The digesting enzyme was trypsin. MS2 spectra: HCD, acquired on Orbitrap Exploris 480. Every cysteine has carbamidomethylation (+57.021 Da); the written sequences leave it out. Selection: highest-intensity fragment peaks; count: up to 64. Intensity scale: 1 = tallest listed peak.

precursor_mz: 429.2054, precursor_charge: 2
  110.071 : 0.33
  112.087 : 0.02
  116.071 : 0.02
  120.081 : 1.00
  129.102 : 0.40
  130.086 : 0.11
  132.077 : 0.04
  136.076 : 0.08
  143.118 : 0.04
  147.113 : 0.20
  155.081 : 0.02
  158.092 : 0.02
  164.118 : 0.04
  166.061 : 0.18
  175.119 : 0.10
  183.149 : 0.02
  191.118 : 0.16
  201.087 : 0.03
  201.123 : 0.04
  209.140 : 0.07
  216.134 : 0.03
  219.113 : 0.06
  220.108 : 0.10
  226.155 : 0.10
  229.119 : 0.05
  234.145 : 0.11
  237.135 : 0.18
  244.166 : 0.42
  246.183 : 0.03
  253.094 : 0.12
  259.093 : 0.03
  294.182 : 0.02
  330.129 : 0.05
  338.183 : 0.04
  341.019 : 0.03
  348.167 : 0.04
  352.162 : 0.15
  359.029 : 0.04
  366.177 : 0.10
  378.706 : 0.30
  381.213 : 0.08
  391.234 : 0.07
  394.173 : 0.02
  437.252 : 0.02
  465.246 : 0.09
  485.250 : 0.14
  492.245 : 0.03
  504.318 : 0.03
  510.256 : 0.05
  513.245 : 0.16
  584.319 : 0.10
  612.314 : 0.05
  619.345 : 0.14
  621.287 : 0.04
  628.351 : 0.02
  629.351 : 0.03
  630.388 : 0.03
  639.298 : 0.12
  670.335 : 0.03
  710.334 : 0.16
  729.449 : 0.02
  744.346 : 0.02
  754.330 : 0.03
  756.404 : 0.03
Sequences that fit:
1) FAEEFSK	0.99
Mods: none; Share of listed intensity explained: 40%; Bond coverage: 6 of 6; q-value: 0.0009
Labelled peaks: y1 147.113 | y2 234.145 | y3 381.213 | y4 510.256 | y5 639.298 | y6 710.334 | b2 219.113 | y1-H2O 129.102 | y1-NH3 130.086 | y2-H2O 216.134 | y4-H2O 492.245 | y5-H2O 621.287 | a2 191.118 | internal AEE 330.129 | imm. F 120.081